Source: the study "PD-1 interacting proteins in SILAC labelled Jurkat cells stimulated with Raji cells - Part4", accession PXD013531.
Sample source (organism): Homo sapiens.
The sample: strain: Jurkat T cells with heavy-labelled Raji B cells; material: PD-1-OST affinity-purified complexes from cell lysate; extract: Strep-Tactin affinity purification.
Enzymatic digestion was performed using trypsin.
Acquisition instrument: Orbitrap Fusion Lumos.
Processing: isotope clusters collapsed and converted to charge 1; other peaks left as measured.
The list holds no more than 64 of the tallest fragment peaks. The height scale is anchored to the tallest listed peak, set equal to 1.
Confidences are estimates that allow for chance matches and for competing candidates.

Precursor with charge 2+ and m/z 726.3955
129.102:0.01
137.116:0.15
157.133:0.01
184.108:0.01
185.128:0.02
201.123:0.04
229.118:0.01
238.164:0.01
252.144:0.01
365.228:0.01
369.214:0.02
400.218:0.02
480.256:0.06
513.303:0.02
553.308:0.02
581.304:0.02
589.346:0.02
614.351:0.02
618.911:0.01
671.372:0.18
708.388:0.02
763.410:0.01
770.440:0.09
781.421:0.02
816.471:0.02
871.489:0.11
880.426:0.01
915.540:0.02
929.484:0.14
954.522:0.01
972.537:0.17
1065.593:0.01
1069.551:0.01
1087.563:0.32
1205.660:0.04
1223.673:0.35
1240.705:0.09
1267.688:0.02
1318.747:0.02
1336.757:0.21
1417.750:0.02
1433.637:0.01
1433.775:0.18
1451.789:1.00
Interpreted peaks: 185.13: y1; 201.12: a2; 229.12: b2; 252.14: K[Label:13C(6)15N(2)]D internal; 365.23: b3; 400.22: y3; 480.26: b4; 513.30: y4; 553.31: a5; 581.30: b5; 614.35: y5; 671.37: y6; 763.41: b7-H2O; 770.44: y7; 781.42: b7; 871.49: y8; 954.52: y9-H2O; 972.54: y9; 1069.55: y10-H2O; 1087.56: y10; 1205.66: y11-H2O; 1223.67: y11; 1318.75: y12-H2O; 1336.76: y12; 1451.79: precursor
Top candidate: DIK[Label:13C(6)15N(2)]DTTVGTLSQR[Label:13C(6)15N(4)] (firm, 99%)
Mods: a heavy SILAC label on K3 and a heavy SILAC label on R13 | Formula: C47[13C]12H104N12[15N]6O23 | Calculated mass: 1450.7746 Da | Error: +1.2 ppm | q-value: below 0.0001 | Source protein: 26S proteasome non-ATPase regulatory subunit 7 (PSMD7, P51665) | Residues: 178-190 | Precursor neutral mass: 1450.776 Da